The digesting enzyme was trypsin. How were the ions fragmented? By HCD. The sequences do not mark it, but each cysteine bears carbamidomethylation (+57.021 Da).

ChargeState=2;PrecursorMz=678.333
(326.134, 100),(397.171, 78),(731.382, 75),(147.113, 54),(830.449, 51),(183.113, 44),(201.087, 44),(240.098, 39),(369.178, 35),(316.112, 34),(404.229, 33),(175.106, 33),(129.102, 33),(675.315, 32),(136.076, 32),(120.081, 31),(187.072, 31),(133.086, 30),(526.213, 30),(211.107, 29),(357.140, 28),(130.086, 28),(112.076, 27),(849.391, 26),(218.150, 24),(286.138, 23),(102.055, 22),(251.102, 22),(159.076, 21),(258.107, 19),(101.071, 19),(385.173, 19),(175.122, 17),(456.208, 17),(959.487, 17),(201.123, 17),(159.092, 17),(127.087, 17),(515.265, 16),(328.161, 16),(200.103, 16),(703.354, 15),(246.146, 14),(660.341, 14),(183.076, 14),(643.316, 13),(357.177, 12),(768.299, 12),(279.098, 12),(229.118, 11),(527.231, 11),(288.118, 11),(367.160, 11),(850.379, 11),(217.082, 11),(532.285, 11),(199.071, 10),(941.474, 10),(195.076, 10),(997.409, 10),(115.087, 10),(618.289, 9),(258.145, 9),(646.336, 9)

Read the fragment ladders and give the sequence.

The neutral mass of the precursor (m/z 678.333, 2+) is 1354.651 Da.

The y ions, taken from the C-terminus, build up from water plus a proton (19.018):
y1 147.113: +128.095 = K
y2 218.150: +71.037 = A
y3 404.229: +186.079 = W
y4 532.285: +128.056 = Q
y5 660.341: +128.056 = Q
y6 731.382: +71.041 = A
y7 830.449: +99.067 = V
y8 959.487: +129.038 = E
From the last y ion up to MH+: 396.17 = an unassigned stretch

b fragments, read from the N-terminus, starting with one proton (1.007):
b 211.107: +210.100 = an unassigned stretch
b 326.134: +115.027 = D
b 397.171: +71.037 = A
b 526.213: +129.042 = E

So far the sequence reads <gap 210.100>DAEVAQQWAK, with masses in place of the unread parts.

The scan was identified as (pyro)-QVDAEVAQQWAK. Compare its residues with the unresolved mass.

The gap of 210.100 is (pyro)-QV, calculated 210.100.
The peptide's calculated mass is 1354.652 Da.

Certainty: 99%
Ions assigned:
- b3, 326.134
- b4, 397.171
- y6, 731.382
- y1, 147.113
- y7, 830.449
- a2, 183.113
- internal-AE, 201.087
- a4, 369.178
- internal-DAE, 316.112
- y3, 404.229
- y1-H2O, 129.102
- internal-DA, 187.072
- b5, 526.213
- b2, 211.107
- y1-NH3, 130.086
- y2, 218.150
- internal-VDA, 286.138
- Imm-E, 102.055
- internal-DA-CO, 159.076
- Imm-Q, 101.071
- y8, 959.487
- y2-NH3, 201.123
- Imm-W, 159.092
- y4-NH3, 515.265
- internal-AQQ, 328.161
- internal-AQ, 200.103
- y5, 660.341
- internal-AE-H2O, 183.076
- y5-NH3, 643.316
- internal-EV, 229.118
- y4, 532.285
- y8-H2O, 941.474